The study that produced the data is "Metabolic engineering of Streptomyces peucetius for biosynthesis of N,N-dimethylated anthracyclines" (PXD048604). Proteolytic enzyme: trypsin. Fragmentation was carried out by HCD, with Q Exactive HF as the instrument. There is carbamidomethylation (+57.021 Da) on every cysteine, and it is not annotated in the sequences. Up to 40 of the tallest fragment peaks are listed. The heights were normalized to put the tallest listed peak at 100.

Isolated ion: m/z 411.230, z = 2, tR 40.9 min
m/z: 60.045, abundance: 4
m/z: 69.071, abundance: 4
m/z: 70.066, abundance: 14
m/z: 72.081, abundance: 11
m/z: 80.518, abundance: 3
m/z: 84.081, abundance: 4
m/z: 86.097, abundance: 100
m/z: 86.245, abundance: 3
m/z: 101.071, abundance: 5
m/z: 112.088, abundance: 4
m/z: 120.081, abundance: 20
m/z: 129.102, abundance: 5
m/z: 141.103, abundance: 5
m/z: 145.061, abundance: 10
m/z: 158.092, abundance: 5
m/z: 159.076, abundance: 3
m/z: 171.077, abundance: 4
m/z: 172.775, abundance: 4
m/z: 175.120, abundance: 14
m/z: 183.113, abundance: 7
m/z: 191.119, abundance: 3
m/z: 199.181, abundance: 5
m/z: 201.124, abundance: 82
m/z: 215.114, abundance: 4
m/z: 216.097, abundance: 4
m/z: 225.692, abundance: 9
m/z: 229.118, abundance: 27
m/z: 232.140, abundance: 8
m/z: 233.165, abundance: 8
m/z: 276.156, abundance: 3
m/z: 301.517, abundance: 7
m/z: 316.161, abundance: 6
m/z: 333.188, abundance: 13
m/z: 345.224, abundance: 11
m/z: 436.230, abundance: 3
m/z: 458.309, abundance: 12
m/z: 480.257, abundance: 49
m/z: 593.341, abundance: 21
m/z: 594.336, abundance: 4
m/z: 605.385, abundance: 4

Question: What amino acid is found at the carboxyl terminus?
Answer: Arginine, symbol R.

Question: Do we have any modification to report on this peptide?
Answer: No, there is none to report.

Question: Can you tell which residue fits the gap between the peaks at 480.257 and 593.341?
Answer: It works out to 113.084, which fits leucine or isoleucine (L/I) (residue mass 113.084).

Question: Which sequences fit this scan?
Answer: DLIFTGR
Estimated probability: 0.99
Competing matches: -

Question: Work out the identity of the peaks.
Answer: 86.10 is immonium L/I; 112.09 is immonium R-NH3; 120.08 is immonium F; 158.09 is y(1)-NH3+; 159.08 is TG internal; 175.12 is y(1)+; 201.12 is a(2)+; 215.11 is y(2)-NH3+; 229.12 is b(2)+; 232.14 is y(2)+; 316.16 is y(3)-NH3+; 333.19 is y(3)+; 480.26 is y(4)+; 593.34 is y(5)+

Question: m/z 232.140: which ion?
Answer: The peak at m/z 232.140 is assigned to y(2)+, which represents the last 2 residues (GR), charge 1+.